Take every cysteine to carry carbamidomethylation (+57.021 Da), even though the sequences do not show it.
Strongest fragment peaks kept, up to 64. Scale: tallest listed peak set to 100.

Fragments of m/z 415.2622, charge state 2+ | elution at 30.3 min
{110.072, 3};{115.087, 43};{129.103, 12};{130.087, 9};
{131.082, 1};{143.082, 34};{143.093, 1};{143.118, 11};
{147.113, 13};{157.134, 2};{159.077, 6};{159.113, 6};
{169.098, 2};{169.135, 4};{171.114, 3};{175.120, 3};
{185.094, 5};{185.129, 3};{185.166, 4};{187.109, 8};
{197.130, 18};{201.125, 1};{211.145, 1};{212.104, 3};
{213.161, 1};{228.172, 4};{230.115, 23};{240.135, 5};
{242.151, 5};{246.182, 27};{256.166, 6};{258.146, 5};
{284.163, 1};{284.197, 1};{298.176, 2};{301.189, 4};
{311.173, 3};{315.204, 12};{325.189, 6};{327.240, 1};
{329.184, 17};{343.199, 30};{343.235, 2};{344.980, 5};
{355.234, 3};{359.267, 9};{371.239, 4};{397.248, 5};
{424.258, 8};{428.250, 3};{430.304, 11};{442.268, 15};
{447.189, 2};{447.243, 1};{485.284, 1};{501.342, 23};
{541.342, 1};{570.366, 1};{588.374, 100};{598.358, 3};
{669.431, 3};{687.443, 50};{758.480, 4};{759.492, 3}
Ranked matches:
1. AAVSAAIVK [secure]
Chemical formula: C37H68N10O11 | Cleavages seen: 8 of 8 | Protein: Acetyl-CoA acetyltransferase, cytosolic (ACAT2, Q9BWD1) | Residues: 325-333 | Taxon: Homo sapiens | Stretches of unproven order: none
Peak assignments:
{110.072, 3} <?>;{115.087, 43} <a2>;{129.103, 12} <y1-H2O>;{130.087, 9} <y1-NH3>;
{131.082, 1} <internal SA-CO>;{143.082, 34} <b2>;{143.093, 1} <?>;{143.118, 11} <internal AV-CO>;
{147.113, 13} <y1>;{157.134, 2} <internal AI-CO>;{159.077, 6} <internal SA>;{159.113, 6} <internal VS-CO>;
{169.098, 2} <internal VS-H2O>;{169.135, 4} <?>;{171.114, 3} <internal AV>;{175.120, 3} <?>;
{185.094, 5} <?>;{185.129, 3} <internal AI>;{185.166, 4} <internal IV-CO>;{187.109, 8} <internal VS>;
{197.130, 18} <?>;{201.125, 1} <?>;{211.145, 1} <?>;{212.104, 3} <internal SAA-H2O>;
{213.161, 1} <internal IV>;{228.172, 4} <y2-H2O>;{230.115, 23} <internal SAA>;{240.135, 5} <internal AVS-H2O>;
{242.151, 5} <b3>;{246.182, 27} <y2>;{256.166, 6} <internal AAI>;{258.146, 5} <internal AVS>;
{284.163, 1} <?>;{284.197, 1} <internal AIV>;{298.176, 2} <?>;{301.189, 4} <a4>;
{311.173, 3} <b4-H2O>;{315.204, 12} <?>;{325.189, 6} <?>;{327.240, 1} <?>;
{329.184, 17} <b4>;{343.199, 30} <internal SAAI>;{343.235, 2} <?>;{344.980, 5} <?>;
{355.234, 3} <internal AAIV>;{359.267, 9} <y3>;{371.239, 4} <?>;{397.248, 5} <?>;
{424.258, 8} <?>;{428.250, 3} <?>;{430.304, 11} <y4>;{442.268, 15} <?>;
{447.189, 2} <?>;{447.243, 1} <?>;{485.284, 1} <?>;{501.342, 23} <y5>;
{541.342, 1} <?>;{570.366, 1} <y6-H2O>;{588.374, 100} <y6>;{598.358, 3} <?>;
{669.431, 3} <y7-H2O>;{687.443, 50} <y7>;{758.480, 4} <y8>;{759.492, 3} <?>

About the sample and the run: Sample source (organism): Homo sapiens. The fragments were produced by HCD.